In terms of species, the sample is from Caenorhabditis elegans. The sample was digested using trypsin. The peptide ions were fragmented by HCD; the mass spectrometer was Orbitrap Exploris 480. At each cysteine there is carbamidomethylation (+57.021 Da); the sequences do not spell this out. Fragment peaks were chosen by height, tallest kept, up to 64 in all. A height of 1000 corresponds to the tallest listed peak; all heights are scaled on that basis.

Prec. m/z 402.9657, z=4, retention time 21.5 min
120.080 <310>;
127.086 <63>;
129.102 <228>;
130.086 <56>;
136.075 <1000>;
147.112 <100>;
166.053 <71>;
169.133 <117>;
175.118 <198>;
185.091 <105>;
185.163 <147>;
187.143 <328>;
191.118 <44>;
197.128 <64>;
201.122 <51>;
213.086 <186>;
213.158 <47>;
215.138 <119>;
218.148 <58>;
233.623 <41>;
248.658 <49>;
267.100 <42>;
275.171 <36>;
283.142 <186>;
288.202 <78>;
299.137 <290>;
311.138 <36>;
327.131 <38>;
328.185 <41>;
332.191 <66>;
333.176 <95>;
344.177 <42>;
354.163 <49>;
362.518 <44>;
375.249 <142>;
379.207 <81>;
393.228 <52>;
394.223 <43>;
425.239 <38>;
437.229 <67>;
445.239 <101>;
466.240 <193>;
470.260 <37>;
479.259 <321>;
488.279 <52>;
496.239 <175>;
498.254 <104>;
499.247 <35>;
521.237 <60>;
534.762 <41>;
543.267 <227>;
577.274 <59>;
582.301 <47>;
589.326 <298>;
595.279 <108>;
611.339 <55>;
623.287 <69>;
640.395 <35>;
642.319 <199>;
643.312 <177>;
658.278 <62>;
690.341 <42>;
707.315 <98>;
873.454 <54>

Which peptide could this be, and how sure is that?
VIDPVPDYKHPNSK
Match probability: 99%

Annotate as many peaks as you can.
147.112 y1; 445.239 y4; 582.301 y5; 873.454 y7; 437.229 y7²⁺; 543.267 y9²⁺; 362.518 y9³⁺; 466.240 y12³⁺; 213.158 b2; 328.185 b3; 425.239 b4; 129.102 y1-H2O; 130.086 y1-NH3; 283.142 y5-NH3²⁺; 534.762 y9-NH3²⁺; 690.341 y12-NH3²⁺; 185.163 a2; 136.075 imm(Y)